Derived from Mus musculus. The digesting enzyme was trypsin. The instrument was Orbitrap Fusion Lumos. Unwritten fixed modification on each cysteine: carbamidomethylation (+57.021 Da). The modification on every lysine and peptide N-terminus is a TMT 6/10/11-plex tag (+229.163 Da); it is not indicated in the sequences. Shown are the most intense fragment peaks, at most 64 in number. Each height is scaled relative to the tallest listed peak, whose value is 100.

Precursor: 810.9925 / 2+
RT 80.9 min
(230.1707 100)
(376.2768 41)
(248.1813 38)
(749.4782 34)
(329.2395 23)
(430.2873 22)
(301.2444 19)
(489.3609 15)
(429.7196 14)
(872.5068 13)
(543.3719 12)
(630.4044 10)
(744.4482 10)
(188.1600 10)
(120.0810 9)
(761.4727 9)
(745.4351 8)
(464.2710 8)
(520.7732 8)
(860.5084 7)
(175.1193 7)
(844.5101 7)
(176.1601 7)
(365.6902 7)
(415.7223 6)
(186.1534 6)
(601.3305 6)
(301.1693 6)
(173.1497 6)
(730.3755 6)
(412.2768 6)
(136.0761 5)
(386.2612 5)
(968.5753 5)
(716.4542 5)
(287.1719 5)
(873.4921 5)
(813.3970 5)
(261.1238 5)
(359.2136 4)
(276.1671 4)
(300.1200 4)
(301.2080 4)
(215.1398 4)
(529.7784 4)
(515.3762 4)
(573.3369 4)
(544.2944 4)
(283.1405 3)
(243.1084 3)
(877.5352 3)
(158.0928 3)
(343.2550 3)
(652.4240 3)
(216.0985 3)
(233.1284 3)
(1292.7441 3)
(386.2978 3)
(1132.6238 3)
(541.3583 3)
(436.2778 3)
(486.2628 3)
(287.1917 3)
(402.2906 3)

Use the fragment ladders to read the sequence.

The precursor is at m/z 810.9925, its charge is 2+, and its neutral mass is 1619.970 Da.

Starting from water plus a proton (19.018), the y series reads from the C-terminus:
y1 376.2768: +357.2590 = K(+229.16)
y2 489.3609: +113.0841 = L/I
y3 652.4240: +163.0631 = Y
y4 749.4782: +97.0542 = P
y5 877.5352: +128.0570 = Q
y? 1292.7441: +415.2089 = a gap, not read here
Step from the final y ion to the whole peptide (MH+): 328.23 = V with the terminal +229.16

For the b series, read from the N-terminus and start from a proton (1.007):
b1 329.2395: +328.2322 = V with the terminal +229.16
b2 430.2873: +101.0478 = T
b3 543.3719: +113.0846 = L/I
b4 630.4044: +87.0325 = S
b5 744.4482: +114.0438 = N
b6 872.5068: +128.0586 = Q
b8 1132.6238: +260.1170 = a gap consistent with L/I + M(+15.99), or P + Y
From the final b ion to the whole peptide (MH+ minus water): 470.34 = a gap consistent with K(+229.16) + L/I

The peptide assignment is VTLSNQPYIK, for which the calculated mass is 1619.965 Da. Caveat: nothing in these steps tells L from I.

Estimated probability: 0.99
Ions assigned:
376.2768 → y(1)
489.3609 → y(2)
652.4240 → y(3)
749.4782 → y(4)
877.5352 → y(5)
1292.7441 → y(9)
329.2395 → b(1)
430.2873 → b(2)
543.3719 → b(3)
630.4044 → b(4)
744.4482 → b(5)
872.5068 → b(6)
1132.6238 → b(8)
860.5084 → y(5)-NH3
412.2768 → b(2)-H2O
301.2444 → a(1)
402.2906 → a(2)
515.3762 → a(3)
716.4542 → a(5)
844.5101 → a(6)
136.0761 → imm(Y)
230.1707 → whole tag